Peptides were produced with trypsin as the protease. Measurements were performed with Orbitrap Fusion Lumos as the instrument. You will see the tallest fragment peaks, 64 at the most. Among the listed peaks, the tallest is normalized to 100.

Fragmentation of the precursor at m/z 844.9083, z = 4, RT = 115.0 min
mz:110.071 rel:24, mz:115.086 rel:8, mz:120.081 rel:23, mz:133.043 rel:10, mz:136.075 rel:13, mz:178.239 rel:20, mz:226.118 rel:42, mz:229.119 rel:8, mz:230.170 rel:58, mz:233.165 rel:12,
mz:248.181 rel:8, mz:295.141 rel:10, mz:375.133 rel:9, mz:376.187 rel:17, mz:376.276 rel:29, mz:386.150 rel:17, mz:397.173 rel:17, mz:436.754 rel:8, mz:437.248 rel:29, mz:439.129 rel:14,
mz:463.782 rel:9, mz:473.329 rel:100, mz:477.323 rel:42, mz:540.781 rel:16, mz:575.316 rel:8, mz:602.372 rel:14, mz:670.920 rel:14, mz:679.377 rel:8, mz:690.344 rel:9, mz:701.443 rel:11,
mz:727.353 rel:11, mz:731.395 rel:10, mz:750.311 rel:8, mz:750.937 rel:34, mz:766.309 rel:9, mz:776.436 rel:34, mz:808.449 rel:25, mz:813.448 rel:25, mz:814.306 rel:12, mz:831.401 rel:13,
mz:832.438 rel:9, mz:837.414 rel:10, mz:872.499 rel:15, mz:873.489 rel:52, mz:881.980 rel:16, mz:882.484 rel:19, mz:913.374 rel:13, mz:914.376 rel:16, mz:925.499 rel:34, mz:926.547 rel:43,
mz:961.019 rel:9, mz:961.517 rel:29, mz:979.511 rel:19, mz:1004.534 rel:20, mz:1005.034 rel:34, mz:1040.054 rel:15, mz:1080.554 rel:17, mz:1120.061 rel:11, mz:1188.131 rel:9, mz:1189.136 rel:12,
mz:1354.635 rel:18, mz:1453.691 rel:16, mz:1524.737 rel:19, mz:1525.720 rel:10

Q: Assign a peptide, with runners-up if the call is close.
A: LFDYC[+57.0215]DVPQC[+57.0215]ASASFDC[+57.0215]GK[+229.1629]PQVEPK[+229.1629] (confidence 99%)

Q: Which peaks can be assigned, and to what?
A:
| m/z | ion |
|---|---|
| 120.081 | immonium F |
| 133.043 | immonium C(cam) |
| 136.075 | immonium Y |
| 230.170 | whole tag |
| 233.165 | a2 |
| 375.133 | internal C[+57.0215]DV |
| 376.187 | b3 |
| 376.276 | y1 |
| 386.150 | internal PQC[+57.0215] |
| 439.129 | internal DYC[+57.0215] |
| 463.782 | y6^2+ |
| 473.329 | y2 |
| 575.316 | internal C[+57.0215]GK[+229.1629] |
| 602.372 | y3 |
| 670.920 | y8^2+ |
| 690.344 | internal DC[+57.0215]GK[+229.1629] |
| 701.443 | y4 |
| 750.937 | y9^2+ |
| 808.449 | y10^2+ |
| 814.306 | b6 |
| 881.980 | y11^2+ |
| 882.484 | y11^2+ isotope |
| 913.374 | b7 |
| 925.499 | y12^2+ |
| 926.547 | y6 |
| 961.019 | y13^2+ |
| 1004.534 | y14^2+ |
| 1005.034 | y14^2+ isotope |
| 1040.054 | y15^2+ |
| 1120.061 | y16^2+ |

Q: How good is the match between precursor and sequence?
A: Theoretical m/z 844.9068; mass error +1.8 ppm.

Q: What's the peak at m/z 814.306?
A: m/z 814.306 is identified as b6, representing the first 6 residues (LFDYCD), charge 1+.